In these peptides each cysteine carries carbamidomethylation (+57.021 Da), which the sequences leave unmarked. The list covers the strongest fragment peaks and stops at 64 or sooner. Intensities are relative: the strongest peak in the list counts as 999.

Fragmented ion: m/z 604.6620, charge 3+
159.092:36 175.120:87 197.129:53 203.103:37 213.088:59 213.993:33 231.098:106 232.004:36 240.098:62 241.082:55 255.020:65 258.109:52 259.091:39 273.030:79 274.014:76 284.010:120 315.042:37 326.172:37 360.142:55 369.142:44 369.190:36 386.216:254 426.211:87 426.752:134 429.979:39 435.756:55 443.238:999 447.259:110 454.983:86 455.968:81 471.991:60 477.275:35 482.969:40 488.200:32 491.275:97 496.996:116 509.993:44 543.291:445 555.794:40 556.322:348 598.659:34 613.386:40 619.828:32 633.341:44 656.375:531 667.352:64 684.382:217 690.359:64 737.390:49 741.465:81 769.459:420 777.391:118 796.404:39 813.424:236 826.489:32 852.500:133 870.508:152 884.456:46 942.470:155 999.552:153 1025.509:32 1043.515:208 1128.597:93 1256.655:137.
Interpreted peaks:
- 443.238: y4
- 656.375: b6
- 543.291: b5
- 769.459: b7
- 556.322: y5
- 386.216: y3
- 813.424: y7
- 684.382: y6
- 1043.515: y9
- 942.470: y8
- 999.552: b9
- 870.508: b8
- 1256.655: b11
- 426.752: b8-H2O(2+)
- 852.500: b8-H2O
- 231.098: internal TE
- 491.275: b9-H2O(2+)
- 1128.597: b10
- 426.211: y4-NH3
- 175.120: y1
- 741.465: a7
- 667.352: y6-NH3
- 240.098: internal EQ-H2O
- 213.088: internal TE-H2O
- 360.142: internal TEE
- 435.756: b8(2+)
- 258.109: internal EQ
- 555.794: b10-H2O(2+)
- 796.404: y7-NH3
- 203.103: internal TE-CO
- 369.190: y3-NH3
- 598.659: p-H2O(3+)
- 619.828: b11-H2O(2+)
- 1025.509: y9-H2O
- 488.200: internal TEEQ
Sequence: RSALDLLTEEQIGPNR (high, 99%)
Chemical formula: C76H130N24O27 | Calculated monoisotopic mass: 1810.9537 Da | Error: +5.8 ppm | Matched intensity: 77% | Protein: Nocturnin (NOCT, Q9UK39) | Location: 389-404 | Order not fixed by the main ion series: R1-D5, P14-N15

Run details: The specimen is from Homo sapiens. For these spectra the fragmentation method was HCD.